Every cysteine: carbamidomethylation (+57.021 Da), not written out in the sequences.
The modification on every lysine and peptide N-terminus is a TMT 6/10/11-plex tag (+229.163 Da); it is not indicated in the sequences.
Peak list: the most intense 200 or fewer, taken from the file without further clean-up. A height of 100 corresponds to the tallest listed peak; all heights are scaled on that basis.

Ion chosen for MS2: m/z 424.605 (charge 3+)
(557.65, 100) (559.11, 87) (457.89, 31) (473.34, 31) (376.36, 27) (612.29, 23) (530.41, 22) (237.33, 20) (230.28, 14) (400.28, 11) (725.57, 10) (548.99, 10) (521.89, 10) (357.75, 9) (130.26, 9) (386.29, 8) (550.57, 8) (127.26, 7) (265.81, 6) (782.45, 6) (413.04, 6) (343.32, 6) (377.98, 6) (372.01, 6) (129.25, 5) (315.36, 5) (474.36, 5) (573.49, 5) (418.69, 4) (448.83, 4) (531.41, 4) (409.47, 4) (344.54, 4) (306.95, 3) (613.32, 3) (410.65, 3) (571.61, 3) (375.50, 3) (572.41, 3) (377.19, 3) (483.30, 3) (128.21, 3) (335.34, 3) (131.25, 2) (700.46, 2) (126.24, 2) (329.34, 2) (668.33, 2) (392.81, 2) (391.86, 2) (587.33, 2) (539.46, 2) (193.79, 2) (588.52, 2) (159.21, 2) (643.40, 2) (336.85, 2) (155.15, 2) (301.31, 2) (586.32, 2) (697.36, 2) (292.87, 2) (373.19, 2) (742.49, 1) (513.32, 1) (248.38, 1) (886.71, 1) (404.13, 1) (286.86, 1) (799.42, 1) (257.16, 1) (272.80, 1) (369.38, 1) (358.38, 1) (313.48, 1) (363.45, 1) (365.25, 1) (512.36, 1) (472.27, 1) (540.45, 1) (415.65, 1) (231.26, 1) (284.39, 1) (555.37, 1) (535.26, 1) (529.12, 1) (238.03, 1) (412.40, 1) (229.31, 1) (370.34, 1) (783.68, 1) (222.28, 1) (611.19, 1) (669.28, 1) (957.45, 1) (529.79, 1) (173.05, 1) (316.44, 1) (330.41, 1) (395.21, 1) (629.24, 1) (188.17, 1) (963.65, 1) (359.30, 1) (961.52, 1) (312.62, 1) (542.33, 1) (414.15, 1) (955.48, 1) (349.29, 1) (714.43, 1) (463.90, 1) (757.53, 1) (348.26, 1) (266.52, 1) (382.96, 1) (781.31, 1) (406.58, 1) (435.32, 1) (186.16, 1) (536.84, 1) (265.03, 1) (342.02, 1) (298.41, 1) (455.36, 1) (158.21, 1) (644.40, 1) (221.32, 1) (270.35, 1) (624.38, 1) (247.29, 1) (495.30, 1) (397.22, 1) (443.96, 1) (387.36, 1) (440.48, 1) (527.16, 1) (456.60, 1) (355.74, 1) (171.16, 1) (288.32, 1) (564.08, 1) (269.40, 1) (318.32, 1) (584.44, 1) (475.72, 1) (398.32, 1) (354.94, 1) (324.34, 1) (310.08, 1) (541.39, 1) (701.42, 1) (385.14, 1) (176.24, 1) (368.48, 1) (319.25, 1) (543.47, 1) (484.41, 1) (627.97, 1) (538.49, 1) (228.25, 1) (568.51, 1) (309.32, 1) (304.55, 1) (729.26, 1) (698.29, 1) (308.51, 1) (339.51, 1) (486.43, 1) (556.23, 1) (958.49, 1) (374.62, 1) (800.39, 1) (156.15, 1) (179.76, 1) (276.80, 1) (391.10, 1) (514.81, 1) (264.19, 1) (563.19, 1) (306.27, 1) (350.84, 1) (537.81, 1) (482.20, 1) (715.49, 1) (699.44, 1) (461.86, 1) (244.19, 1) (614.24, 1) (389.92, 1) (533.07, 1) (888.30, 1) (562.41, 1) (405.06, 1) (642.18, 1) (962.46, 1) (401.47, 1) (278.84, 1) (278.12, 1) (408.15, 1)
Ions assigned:
- y1 +K, 376.36
- y2 +P, 473.34
- y2++, 237.33
- y3 +G, 530.41
- y3++, 265.81
- y5 +GL, 700.46
- b1 +R, 386.29
- b3++ +WG, 315.36
- b4++ +L, 372.01
- b5++ +G, 400.28
- b6++ +P, 448.83
- b3-NH3, 612.29
- y1 isotope, 377.19
- b1 isotope, 387.36
- y2 isotope, 474.36
- y3 isotope, 531.41
- b3-NH3 isotope, 613.32
- y5 isotope, 701.42
Proposed peptides: {"RWGLGPK": "secure"}
Chemical formula: C54[13C]8H100N14[15N]2O12
Neutral mass: 1270.793 Da

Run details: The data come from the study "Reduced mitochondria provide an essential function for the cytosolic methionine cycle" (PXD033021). This sample is of Paratrimastix pyriformis origin. The sample: material: cells; tmt channels: differential centrifugation subcellular fractions (LOPIT). Proteins were cut into peptides with trypsin. Fragment spectra were generated by CID and measured on Orbitrap Fusion. Fragment m/z values are accurate only to about 0.5.